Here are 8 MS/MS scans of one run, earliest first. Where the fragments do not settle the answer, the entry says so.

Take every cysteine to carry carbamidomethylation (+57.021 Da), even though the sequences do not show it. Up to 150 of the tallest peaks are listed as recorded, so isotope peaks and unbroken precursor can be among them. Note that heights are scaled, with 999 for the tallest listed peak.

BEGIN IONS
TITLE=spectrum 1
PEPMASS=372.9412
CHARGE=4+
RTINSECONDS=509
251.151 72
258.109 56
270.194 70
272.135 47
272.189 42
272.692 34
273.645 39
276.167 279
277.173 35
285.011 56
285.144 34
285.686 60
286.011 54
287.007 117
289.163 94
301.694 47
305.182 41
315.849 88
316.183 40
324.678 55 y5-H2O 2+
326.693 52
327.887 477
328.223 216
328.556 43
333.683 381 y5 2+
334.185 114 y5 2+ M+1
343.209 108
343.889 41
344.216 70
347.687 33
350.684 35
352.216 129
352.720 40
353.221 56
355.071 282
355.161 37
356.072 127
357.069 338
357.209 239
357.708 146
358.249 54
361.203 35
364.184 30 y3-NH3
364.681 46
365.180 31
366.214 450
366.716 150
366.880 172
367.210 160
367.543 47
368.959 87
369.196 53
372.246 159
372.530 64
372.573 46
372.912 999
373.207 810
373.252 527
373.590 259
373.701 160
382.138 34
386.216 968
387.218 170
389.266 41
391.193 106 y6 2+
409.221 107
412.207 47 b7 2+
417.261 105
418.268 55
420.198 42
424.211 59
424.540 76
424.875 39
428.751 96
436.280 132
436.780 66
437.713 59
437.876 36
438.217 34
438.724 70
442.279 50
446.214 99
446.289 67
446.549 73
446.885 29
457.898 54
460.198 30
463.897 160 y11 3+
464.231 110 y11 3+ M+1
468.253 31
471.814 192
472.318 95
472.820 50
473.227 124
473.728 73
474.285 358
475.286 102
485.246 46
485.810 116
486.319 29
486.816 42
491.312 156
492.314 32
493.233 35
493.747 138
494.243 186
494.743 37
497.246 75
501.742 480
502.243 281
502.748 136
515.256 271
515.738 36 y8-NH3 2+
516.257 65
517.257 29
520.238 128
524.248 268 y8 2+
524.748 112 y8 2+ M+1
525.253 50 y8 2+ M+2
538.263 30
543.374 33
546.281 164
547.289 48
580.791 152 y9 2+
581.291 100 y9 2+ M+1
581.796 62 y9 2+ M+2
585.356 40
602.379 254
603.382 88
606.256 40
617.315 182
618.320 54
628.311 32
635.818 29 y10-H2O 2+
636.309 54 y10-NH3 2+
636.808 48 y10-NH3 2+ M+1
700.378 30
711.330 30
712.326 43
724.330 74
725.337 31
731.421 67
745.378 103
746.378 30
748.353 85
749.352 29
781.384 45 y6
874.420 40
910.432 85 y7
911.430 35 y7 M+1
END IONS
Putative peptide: VTQLHEDERAYK, highly likely
Another precursor seems to contribute: RLFGKEPNR, charge 3, m/z 372.88; its peaks: 270.194: b2; 289.163: y2; 386.216: y3; 417.261: b3; 474.285: b4; 515.256: y4; 602.379: b5; 700.378: y6; 731.421: b6

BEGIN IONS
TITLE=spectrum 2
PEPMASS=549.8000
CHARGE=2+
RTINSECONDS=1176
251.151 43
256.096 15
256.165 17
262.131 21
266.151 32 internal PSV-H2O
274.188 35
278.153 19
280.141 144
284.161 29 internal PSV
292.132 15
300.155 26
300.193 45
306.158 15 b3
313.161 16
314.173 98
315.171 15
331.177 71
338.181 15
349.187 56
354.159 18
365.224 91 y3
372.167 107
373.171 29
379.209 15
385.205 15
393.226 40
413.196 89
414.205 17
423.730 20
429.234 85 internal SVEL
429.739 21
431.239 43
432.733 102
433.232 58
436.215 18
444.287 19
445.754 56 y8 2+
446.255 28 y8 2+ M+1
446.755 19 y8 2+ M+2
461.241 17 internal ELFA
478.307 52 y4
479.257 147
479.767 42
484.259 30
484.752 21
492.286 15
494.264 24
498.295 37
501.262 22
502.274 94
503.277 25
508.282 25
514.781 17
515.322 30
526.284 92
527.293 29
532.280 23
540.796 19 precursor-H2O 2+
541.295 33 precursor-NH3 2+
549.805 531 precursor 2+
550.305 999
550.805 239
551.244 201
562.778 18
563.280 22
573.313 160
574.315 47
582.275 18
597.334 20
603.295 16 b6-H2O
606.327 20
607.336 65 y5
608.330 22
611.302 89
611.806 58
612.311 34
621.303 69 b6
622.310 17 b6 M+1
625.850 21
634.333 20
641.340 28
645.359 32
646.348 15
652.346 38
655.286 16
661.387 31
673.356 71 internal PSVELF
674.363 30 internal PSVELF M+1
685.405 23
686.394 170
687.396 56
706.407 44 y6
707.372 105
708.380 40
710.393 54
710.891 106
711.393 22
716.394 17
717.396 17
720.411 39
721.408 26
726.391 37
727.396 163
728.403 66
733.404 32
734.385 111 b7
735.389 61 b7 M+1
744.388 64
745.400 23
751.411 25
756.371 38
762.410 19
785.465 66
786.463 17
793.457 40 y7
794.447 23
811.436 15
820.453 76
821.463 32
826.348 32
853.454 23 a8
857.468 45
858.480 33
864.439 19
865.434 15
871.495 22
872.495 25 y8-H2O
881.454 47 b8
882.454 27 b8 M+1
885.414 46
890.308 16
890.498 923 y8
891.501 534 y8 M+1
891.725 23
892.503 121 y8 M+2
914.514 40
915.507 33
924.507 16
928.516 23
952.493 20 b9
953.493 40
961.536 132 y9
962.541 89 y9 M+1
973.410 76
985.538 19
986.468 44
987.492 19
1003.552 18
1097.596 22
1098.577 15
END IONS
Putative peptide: HAPSVELFAK, almost certain

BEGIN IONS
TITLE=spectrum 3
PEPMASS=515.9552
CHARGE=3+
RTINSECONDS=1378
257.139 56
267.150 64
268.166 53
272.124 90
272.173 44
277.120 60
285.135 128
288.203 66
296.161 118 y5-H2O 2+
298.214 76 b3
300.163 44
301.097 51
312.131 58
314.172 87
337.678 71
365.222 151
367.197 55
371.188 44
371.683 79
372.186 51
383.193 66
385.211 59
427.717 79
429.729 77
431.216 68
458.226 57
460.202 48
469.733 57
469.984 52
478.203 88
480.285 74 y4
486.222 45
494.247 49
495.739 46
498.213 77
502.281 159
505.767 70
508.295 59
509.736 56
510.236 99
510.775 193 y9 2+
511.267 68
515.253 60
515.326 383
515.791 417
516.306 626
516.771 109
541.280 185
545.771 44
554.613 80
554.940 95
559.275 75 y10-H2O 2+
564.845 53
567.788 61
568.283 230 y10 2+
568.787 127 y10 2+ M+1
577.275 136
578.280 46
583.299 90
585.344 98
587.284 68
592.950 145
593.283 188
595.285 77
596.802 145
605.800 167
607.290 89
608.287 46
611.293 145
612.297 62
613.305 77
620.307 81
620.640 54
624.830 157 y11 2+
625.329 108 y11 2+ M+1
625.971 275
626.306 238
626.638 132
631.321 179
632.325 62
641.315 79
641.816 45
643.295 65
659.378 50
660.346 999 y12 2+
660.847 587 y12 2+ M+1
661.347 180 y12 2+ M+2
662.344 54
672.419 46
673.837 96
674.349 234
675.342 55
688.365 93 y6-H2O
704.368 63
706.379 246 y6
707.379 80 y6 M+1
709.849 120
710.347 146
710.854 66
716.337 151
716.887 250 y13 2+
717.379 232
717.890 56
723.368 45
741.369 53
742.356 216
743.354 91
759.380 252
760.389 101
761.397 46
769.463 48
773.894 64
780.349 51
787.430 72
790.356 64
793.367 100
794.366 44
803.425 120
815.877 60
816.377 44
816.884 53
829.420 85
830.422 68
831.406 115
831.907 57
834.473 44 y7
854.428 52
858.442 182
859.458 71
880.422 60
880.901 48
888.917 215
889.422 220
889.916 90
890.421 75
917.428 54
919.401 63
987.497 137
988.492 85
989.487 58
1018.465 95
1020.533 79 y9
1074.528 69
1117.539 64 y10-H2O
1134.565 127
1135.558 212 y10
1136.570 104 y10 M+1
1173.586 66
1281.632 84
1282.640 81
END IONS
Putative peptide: IIALDGEKPESFVK, almost certain
Another precursor seems to contribute: AIVDDKHFFEVQEHFAK, charge 4, m/z 515.76; its peaks: 365.222: y3; 502.281: y4; 631.321: y5; 759.380: y6; 987.497: y8; 1134.565: y9; 1281.632: y10

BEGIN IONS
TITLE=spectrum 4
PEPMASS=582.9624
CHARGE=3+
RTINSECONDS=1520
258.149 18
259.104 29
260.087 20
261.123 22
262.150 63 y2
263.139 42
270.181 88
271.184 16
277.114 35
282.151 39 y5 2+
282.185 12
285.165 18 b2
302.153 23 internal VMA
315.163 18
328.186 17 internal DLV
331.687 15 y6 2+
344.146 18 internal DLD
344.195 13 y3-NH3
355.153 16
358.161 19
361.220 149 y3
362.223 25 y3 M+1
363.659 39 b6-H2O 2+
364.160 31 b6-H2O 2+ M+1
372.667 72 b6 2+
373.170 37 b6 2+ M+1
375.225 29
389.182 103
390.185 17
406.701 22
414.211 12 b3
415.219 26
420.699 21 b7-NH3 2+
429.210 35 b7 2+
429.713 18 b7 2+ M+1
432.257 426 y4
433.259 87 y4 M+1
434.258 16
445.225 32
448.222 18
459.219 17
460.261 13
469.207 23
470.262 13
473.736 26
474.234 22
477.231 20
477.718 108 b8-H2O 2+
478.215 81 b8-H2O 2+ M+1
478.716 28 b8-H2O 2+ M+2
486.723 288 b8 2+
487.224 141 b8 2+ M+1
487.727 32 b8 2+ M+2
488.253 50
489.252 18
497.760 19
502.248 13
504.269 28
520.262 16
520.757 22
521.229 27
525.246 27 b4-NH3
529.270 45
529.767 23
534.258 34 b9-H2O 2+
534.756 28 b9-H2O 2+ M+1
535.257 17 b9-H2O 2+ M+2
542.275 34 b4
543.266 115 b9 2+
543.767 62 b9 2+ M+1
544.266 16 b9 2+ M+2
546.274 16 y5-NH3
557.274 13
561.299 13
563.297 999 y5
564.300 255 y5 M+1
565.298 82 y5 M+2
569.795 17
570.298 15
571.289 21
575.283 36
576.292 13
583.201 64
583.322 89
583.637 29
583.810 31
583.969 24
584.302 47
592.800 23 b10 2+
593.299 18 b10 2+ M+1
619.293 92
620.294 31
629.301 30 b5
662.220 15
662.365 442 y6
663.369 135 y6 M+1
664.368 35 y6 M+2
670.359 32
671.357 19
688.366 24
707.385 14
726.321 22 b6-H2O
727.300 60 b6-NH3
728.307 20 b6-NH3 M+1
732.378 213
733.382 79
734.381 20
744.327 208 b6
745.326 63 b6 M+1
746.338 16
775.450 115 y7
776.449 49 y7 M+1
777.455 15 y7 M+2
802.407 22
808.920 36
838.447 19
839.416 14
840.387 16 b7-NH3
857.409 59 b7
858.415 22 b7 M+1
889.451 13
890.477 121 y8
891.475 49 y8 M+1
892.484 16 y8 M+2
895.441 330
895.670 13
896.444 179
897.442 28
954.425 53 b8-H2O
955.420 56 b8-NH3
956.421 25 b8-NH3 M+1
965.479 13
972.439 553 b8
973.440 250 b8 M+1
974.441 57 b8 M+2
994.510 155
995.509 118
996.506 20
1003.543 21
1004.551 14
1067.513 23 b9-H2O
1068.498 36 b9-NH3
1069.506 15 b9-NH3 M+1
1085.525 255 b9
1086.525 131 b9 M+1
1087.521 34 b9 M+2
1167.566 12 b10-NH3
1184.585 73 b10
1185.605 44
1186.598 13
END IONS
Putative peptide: QREQSDLDLVMAVSR, almost certain

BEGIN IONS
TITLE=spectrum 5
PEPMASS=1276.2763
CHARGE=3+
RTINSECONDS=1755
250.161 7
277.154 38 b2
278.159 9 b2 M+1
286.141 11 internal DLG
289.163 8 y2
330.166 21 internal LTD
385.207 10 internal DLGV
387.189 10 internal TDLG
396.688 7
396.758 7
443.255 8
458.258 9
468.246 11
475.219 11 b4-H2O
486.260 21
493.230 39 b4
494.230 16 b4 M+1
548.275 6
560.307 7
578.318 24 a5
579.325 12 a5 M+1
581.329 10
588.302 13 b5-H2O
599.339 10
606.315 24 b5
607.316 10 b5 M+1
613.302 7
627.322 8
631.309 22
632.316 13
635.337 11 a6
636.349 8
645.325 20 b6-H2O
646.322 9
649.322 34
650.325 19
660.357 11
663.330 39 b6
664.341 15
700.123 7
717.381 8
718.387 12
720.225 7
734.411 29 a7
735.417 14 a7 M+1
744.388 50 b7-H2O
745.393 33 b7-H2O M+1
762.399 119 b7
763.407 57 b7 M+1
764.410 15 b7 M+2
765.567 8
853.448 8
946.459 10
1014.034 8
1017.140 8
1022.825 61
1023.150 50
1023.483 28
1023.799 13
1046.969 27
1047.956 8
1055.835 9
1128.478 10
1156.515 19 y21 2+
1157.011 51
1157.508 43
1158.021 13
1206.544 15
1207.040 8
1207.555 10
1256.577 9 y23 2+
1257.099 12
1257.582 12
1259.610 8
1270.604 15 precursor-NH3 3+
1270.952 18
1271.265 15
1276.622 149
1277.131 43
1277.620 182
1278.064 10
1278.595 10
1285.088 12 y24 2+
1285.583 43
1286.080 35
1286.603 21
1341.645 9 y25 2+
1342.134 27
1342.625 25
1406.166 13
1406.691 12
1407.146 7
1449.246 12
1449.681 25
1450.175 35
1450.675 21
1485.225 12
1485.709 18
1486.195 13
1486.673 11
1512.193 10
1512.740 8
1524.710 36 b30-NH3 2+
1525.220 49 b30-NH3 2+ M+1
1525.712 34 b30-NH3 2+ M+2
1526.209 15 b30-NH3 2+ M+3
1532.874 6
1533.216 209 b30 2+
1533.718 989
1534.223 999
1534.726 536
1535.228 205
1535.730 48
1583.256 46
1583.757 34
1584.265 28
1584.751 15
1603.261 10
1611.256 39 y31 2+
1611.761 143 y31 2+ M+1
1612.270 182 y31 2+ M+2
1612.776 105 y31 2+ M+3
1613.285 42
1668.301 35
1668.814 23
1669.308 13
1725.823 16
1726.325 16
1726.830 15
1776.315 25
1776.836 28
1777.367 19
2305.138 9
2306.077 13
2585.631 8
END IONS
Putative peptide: YLTDLGVPASQLGTVGYGETRPVNSASSEDAWSENR, about even

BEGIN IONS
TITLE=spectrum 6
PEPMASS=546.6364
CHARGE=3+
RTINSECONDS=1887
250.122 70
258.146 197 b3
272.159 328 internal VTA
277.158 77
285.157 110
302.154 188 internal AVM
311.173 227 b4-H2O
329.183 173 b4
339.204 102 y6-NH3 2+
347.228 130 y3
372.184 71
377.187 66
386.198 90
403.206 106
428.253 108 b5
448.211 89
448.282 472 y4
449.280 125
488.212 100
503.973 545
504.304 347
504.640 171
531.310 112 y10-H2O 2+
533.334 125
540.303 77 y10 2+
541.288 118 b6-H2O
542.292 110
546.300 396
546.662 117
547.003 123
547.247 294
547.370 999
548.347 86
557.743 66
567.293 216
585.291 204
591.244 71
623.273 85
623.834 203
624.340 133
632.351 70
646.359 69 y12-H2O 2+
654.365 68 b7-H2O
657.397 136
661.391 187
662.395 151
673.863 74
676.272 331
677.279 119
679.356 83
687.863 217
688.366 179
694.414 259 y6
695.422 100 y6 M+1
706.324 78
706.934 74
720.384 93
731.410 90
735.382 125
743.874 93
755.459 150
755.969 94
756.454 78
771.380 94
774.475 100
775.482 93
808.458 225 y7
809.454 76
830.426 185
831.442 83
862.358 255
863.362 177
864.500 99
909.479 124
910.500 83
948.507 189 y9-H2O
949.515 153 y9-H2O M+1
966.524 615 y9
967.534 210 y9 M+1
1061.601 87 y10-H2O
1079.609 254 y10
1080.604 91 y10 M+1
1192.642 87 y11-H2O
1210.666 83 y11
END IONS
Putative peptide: GVTAVMIGTNFVTVTK, almost certain
Another precursor seems to contribute: RDESMGWLQSIVSK, charge 3, m/z 545.94; its peaks: 488.212: b4; 533.334: y5; 661.391: y6; 676.272: b6; 774.475: y7; 862.358: b7

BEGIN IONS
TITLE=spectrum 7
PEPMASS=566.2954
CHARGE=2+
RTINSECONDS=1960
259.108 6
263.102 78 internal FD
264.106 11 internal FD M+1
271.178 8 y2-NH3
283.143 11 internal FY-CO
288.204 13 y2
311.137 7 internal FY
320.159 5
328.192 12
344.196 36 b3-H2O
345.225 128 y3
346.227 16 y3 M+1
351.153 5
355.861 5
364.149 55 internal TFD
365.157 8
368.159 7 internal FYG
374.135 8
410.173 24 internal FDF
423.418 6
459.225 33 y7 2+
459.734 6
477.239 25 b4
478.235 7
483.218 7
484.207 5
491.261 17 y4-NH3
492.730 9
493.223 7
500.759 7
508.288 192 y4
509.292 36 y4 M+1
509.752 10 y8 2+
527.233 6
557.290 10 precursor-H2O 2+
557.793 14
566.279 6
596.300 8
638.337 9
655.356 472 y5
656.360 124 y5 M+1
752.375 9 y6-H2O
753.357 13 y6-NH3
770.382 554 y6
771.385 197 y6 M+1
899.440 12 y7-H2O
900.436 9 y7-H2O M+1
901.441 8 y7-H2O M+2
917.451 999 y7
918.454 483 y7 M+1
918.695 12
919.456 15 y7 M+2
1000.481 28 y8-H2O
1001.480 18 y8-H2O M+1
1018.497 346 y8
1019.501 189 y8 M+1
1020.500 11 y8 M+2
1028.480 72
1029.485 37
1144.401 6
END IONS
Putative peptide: LTFDFYGIR, almost certain

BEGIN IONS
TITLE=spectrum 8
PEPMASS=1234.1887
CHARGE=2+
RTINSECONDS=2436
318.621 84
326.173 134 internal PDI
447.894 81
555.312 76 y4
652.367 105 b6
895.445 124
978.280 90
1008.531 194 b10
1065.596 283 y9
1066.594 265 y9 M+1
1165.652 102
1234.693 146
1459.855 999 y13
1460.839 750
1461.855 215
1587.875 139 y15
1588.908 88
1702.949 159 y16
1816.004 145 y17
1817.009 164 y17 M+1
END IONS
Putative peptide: LNPDIVLDGAPVVVPTALQPWPR, highly likely

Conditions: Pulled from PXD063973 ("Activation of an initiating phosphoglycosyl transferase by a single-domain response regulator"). Origin (species): Myxococcus xanthus DK 1622. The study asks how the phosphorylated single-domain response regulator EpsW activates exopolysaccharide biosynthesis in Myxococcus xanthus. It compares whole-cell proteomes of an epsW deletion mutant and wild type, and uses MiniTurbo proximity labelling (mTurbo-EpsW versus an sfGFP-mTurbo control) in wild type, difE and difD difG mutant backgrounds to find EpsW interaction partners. Conditions of this sample: strain: DK1622 background; material: cells. Proteins were subjected to digestion with trypsin. Recorded with HCD fragmentation (instrument: Orbitrap Exploris 480).